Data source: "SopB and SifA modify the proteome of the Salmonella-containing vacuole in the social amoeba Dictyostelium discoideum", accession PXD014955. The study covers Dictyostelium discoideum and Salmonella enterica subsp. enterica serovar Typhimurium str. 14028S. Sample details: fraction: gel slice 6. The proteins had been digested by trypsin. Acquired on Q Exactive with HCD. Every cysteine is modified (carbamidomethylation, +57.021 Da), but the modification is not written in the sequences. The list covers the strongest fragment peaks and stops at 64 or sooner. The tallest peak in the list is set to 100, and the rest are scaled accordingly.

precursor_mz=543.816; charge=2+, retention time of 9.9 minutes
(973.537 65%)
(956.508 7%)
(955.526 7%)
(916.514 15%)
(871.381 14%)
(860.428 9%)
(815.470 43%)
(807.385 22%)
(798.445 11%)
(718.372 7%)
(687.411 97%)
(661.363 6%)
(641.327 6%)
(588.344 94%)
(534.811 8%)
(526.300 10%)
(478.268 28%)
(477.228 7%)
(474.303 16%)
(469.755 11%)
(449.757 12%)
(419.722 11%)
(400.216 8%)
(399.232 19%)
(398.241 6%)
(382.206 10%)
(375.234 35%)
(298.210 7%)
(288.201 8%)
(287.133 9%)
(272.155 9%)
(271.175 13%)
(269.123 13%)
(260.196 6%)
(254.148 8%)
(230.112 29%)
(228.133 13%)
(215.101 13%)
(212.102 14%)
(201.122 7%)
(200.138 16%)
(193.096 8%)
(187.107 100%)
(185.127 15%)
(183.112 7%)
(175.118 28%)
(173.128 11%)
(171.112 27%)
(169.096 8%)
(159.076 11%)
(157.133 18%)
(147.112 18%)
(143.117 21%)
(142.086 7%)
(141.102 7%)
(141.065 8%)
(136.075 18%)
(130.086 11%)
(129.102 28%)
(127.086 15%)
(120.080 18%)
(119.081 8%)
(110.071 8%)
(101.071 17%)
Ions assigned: 175.118 = y1 +R | 288.201 = y2 +I | 375.234 = y3 +S | 474.303 = y4 +V | 588.344 = y5 +N | 687.411 = y6 +V | 815.470 = y7 +Q | 916.514 = y8 +T | 973.537 = y9 +G | 171.112 = b2 +IG | 400.216 = b4 +TQ | 271.175 = y2-NH3 | 798.445 = y7-NH3 | 399.232 = y7-H2O^2+ | 449.757 = y8-H2O^2+ | 955.526 = y9-H2O | 956.508 = y9-NH3 | 478.268 = y9-H2O^2+ | 254.148 = b3-H2O | 382.206 = b4-H2O | 143.117 = a2 | 534.811 = precursor-H2O^2+ | 141.065 = int. GT-H2O | 159.076 = int. GT | 169.096 = int. VS-H2O | 173.128 = int. SI-CO | 183.112 = int. SI-H2O | 187.107 = int. VS | 200.138 = int. QV-CO | 201.122 = int. SI | 212.102 = int. TQ-H2O | 228.133 = int. QV | 230.112 = int. TQ | 269.123 = int. GTQ-H2O | 287.133 = int. GTQ | 101.071 = immonium Q
First choice: IGTQVNVSIR
Assignment confidence: secure, 99%
Modified residues: none; Calculated monoisotopic mass: 1085.6193 Da; Explained intensity: 72%; Backbone bonds with an ion: 9 of 9; Source protein: Aminomethyltransferase, mitochondrial (gcvT, Q54DD3); Residues: 373-382; Organism: Dictyostelium discoideum; Neutral mass: 1085.617 Da